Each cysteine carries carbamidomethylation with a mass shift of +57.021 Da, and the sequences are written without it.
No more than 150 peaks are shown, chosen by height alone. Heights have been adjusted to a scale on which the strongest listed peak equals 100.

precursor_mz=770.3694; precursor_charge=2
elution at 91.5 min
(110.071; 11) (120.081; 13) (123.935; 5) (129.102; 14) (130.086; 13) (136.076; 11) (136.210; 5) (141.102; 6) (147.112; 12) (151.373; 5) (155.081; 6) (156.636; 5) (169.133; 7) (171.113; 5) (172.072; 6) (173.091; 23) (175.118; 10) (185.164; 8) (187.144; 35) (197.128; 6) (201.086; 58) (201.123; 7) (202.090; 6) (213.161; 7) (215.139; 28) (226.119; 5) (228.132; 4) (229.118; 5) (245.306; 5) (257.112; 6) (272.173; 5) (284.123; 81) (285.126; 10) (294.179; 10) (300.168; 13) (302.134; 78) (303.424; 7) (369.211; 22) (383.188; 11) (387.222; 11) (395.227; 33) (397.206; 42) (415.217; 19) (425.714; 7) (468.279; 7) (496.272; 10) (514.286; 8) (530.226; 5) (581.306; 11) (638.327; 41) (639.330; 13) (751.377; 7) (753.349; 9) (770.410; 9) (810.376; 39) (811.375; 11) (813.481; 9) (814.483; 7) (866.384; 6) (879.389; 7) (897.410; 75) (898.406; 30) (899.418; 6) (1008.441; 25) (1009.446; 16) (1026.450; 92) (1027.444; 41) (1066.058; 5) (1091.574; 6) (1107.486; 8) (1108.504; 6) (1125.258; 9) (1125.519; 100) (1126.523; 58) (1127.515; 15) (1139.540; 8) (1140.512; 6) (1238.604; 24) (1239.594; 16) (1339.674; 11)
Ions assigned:
F immonium	120.081
y1-H2O	129.102
y1-NH3	130.086
y1	147.112
a2	173.091
IV-CO internal	185.164
TI-CO internal	187.144
TI-H2O internal	197.128
b2	201.086
VE-CO internal	201.123
b2 isotope	202.090
IV internal	213.161
TI internal	215.139
VE internal	229.118
b3-H2O	284.123
b3-H2O isotope	285.126
y2	294.179
b3	302.134
a4	387.222
y3	395.227
b4-H2O	397.206
b4	415.217
b5-H2O	496.272
b5	514.286
y4	581.306
y5	638.327
y5 isotope	639.330
y6	753.349
y7	810.376
y7 isotope	811.375
y8-H2O	879.389
y8	897.410
y8 isotope	898.406
y8 2nd isotope	899.418
y9-H2O	1008.441
y9-H2O isotope	1009.446
y9	1026.450
y9 isotope	1027.444
y10	1125.519
y10 isotope	1126.523
y11	1238.604
Candidates: {"AETIVESGDGWTFK": 0.99}
Chemical formula: C69H102N16O24 | Theoretical neutral mass: 1538.7253 Da | Precursor error: -0.7 ppm | Intensity explained: 79% | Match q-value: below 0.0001 | Source protein: Methionine aminopeptidase (map, A0ABN3Z8L6) | Location: 209-222

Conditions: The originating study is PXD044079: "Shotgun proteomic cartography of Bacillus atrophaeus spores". The biological material was derived from Bacillus atrophaeus ATCC 9372. Sample details: strain: ATCC 9372; material: spores; extract: SDS-PAGE single band, trypsin digest. Protease used: trypsin. Instrument used: Q Exactive HF.